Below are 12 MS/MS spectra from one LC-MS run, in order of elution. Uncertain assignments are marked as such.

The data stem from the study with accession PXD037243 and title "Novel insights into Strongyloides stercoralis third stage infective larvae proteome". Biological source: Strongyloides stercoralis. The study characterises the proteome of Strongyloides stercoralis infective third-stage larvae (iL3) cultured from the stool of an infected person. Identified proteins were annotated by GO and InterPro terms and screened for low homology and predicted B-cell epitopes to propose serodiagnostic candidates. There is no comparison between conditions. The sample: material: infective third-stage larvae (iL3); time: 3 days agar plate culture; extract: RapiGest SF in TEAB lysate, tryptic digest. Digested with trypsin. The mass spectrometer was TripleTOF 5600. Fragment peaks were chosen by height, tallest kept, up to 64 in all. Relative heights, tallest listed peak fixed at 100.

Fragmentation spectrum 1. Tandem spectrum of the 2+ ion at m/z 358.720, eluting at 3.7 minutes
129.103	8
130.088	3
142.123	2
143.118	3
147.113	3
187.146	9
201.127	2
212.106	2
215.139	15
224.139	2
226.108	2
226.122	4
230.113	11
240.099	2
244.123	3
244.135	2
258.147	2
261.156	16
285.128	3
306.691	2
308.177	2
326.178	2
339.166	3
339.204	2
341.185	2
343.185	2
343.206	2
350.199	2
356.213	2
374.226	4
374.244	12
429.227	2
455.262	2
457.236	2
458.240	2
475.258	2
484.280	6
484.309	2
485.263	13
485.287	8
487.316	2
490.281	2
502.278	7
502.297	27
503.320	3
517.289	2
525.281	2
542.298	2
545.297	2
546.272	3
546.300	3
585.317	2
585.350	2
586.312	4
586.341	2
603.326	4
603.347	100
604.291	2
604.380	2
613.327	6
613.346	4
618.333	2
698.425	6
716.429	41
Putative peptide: unknown
Observed mass: 715.425 Da

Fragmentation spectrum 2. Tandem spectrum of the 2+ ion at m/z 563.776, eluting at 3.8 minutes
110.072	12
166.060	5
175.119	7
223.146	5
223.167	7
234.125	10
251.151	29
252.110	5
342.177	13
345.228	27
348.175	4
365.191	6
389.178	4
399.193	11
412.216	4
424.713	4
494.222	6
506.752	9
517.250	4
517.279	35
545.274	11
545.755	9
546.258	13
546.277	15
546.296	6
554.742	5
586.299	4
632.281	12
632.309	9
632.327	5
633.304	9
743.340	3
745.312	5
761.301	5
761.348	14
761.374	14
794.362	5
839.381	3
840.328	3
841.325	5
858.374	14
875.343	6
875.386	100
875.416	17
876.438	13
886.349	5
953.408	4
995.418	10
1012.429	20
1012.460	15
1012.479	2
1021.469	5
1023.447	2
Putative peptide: none found
Observed mass: 1125.537 Da

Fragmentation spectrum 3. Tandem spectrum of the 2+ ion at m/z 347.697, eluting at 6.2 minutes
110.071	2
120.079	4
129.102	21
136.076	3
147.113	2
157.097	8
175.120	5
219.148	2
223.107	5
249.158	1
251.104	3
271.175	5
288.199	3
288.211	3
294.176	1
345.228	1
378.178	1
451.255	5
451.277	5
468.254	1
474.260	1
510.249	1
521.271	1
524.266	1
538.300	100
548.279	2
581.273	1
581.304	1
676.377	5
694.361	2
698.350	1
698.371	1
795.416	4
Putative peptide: unknown
Observed mass: 693.379 Da

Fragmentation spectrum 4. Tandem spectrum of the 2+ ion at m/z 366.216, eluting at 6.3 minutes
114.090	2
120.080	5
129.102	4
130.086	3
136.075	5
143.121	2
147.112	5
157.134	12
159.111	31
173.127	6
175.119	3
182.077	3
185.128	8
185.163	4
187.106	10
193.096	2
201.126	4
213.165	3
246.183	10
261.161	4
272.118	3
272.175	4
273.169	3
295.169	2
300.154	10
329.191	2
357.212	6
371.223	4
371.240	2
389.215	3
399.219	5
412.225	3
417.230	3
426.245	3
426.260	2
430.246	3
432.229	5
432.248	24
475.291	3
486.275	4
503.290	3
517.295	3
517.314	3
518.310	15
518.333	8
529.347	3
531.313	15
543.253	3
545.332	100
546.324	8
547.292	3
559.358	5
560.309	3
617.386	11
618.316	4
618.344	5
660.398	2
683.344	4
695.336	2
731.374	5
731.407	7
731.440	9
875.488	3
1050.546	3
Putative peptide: SVIGEVK - 70%; alternatively something unlisted - 30%
Observed mass: 730.417 Da
Peak assignments:
- y1-H2O, 129.102
- y1-NH3, 130.086
- y1, 147.112
- a2, 159.111
- b2, 187.106
- y2, 246.183
- y5^2, 273.169
- internal IGE, 300.154
- b4, 357.212
- y4, 432.248
- y5, 545.332

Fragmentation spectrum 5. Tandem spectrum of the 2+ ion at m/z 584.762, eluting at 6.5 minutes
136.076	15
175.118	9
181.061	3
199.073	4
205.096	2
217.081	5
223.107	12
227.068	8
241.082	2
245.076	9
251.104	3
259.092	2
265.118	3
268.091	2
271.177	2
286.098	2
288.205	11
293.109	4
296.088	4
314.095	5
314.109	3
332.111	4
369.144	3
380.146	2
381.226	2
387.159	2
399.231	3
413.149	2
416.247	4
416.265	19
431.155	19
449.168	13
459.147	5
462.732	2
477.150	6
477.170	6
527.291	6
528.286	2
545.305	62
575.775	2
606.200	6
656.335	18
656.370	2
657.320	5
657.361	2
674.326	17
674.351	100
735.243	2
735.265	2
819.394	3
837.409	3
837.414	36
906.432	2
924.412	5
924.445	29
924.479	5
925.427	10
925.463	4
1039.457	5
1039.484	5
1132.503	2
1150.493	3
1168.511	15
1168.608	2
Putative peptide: EDSYEEQIR - 99%
Formula: C48H73N13O21
Observed mass: 1167.509 Da
Order not shown by the fragments: none
Peak assignments:
- immonium Y, 136.076
- y1, 175.118
- a2, 217.081
- internal SY-CO, 223.107
- b2-H2O, 227.068
- internal EE-H2O, 241.082
- b2, 245.076
- internal SY, 251.104
- internal EE, 259.092
- y2-NH3, 271.177
- y2, 288.205
- b3-H2O, 314.095
- b3, 332.111
- internal SYE, 380.146
- y3-NH3, 399.231
- y3, 416.265
- y7^2, 462.732
- b4-H2O, 477.170
- y4-H2O, 527.291
- y4-NH3, 528.286
- y4, 545.305
- b5-H2O, 606.200
- y5-H2O, 656.335
- y5-NH3, 657.320
- y5, 674.351
- b6-H2O, 735.243
- y6-H2O, 819.394
- y6, 837.409
- y7-H2O, 906.432
- y7, 924.445
- y8, 1039.457
- precursor, 1168.511

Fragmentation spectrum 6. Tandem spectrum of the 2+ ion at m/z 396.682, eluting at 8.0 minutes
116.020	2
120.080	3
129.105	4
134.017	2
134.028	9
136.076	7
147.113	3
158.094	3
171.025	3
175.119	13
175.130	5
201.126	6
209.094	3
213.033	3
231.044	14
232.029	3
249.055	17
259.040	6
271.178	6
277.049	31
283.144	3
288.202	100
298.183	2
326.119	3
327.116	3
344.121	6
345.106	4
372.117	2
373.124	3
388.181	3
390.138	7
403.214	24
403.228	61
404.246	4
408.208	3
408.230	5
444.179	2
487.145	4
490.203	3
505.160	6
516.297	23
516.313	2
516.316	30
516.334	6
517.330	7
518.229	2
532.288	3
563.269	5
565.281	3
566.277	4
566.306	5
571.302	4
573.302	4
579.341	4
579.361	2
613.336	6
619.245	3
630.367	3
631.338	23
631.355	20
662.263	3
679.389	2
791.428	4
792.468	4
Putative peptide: unassigned
Observed mass: 791.349 Da

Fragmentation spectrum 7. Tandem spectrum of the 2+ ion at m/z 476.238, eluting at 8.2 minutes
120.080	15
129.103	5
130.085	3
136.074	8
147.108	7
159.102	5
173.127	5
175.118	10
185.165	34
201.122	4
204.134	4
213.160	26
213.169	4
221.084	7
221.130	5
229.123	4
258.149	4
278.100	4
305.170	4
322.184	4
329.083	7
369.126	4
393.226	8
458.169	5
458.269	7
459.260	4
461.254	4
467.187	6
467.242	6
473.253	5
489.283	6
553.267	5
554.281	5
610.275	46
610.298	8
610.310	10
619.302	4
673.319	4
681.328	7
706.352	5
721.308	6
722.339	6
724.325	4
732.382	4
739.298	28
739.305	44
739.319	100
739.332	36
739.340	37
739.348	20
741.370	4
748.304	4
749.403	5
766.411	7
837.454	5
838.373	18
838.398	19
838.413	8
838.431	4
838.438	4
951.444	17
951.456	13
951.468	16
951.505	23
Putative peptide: LVEGC[+57.0215]AFR - 90%
Formula: C41H66N12O12S
Observed mass: 950.461 Da
Order not shown by the fragments: G4-C5
Peak assignments:
- immonium F, 120.080
- y1, 175.118
- a2, 185.165
- b2, 213.160
- y2, 322.184
- y3, 393.226
- y5, 610.275
- y6-H2O, 721.308
- y6, 739.319
- y7, 838.398
- precursor, 951.468

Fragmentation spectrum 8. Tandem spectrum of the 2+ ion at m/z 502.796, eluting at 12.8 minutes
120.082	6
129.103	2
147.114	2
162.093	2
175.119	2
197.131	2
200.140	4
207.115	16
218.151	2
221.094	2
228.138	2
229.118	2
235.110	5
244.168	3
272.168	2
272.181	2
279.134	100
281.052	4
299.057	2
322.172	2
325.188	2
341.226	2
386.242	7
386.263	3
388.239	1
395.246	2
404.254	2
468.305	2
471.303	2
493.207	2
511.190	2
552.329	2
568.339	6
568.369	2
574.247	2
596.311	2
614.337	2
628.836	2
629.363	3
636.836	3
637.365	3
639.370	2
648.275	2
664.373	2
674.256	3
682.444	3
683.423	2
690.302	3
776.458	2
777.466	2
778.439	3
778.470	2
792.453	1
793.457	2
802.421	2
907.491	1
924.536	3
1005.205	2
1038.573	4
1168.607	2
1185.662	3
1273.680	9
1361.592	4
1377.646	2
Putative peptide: unknown
Observed mass: 1003.577 Da

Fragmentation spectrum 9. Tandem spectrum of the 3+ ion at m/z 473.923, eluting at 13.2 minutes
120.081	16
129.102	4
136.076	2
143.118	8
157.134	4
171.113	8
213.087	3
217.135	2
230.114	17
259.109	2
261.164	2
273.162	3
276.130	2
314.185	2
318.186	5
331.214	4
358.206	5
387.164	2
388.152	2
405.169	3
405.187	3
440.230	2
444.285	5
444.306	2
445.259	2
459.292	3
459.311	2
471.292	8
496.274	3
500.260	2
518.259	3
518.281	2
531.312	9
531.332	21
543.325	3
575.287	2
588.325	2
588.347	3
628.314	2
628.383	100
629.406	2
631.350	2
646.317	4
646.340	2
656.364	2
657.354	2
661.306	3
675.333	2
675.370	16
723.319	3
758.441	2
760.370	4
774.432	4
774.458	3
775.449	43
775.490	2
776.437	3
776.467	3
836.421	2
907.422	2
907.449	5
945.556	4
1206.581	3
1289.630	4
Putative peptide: QFEIQVSELQAK - 99%
Formula: C63H102N16O21
Observed mass: 1418.747 Da
Order not shown by the fragments: L9-K12
Peak assignments:
- immonium F, 120.081
- y1-H2O, 129.102
- b2-NH3, 259.109
- b2, 276.130
- b3-H2O, 387.164
- b3-NH3, 388.152
- b3, 405.169
- y4, 459.292
- b4-H2O, 500.260
- b4, 518.259
- y5, 588.325
- b5-H2O, 628.314
- b5, 646.317
- y11^2, 646.340
- y6-H2O, 657.354
- y6, 675.370
- y7, 774.432

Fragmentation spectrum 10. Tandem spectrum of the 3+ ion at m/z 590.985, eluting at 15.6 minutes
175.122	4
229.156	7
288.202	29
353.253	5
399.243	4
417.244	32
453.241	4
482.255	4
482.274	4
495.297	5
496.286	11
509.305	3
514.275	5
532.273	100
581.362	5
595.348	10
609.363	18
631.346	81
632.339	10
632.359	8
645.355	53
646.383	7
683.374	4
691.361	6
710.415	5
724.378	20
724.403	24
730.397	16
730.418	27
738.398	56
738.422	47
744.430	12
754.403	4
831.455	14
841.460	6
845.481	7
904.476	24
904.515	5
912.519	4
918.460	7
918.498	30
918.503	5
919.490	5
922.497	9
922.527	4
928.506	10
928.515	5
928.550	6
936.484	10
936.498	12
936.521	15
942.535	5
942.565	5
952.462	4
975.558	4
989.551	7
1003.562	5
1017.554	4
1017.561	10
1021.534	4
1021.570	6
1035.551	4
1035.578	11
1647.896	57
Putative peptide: TRRPGREWTVDELR - 85%; alternatively something unlisted - 15%
Formula: C75H123N27O23
Observed mass: 1769.933 Da
Order not shown by the fragments: T1-E7, W8-T9
Peak assignments:
- y1, 175.122
- y2, 288.202
- y3, 417.244
- y4, 532.273
- y5, 631.346
- y7, 918.460
- b8-H2O, 1021.534

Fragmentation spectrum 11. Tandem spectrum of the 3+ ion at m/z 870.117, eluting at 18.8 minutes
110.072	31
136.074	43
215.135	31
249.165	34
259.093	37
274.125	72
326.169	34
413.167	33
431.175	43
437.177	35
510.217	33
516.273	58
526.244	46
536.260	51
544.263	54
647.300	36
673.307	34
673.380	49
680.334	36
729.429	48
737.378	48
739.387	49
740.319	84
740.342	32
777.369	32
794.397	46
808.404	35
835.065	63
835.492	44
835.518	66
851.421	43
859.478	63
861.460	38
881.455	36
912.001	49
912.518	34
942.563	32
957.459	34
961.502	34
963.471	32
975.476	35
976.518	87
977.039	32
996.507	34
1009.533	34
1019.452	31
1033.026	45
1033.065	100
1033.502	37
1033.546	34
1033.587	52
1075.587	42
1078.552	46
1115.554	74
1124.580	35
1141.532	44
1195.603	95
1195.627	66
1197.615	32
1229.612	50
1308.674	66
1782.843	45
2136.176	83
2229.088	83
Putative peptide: ITEEAIESNLSLIAEHEGEIVGVR - 90%
Formula: C112H186N30O41
Observed mass: 2607.329 Da
Order not shown by the fragments: I1-T2, E3-A5, S8-L12, E15-E17, G18-E19, I20-R24
Peak assignments:
- immonium H, 110.072
- b2, 215.135
- b3-H2O, 326.169
- b5-H2O, 526.244
- b5, 544.263
- y7, 729.429
- y16-H2O^2, 859.478
- y17^2, 912.001
- y18^2, 976.518
- y19^2, 1033.065
- b19^2, 1033.502
- y10, 1124.580
- y11, 1195.603
- y22^2, 1197.615
- y12, 1308.674

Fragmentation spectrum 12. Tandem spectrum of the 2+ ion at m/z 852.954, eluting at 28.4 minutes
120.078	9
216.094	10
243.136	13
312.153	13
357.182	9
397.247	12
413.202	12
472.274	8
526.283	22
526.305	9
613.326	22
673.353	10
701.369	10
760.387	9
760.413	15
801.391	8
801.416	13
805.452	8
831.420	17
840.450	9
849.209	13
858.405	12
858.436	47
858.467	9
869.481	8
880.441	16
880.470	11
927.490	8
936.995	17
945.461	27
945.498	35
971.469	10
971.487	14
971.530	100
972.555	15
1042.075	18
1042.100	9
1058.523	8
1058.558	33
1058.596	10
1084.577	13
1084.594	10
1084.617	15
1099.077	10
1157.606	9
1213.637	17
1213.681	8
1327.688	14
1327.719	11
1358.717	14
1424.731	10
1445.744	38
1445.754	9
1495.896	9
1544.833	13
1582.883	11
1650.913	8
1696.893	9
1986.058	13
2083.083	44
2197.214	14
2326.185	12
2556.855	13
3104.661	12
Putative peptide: not identified
Observed mass: 1703.893 Da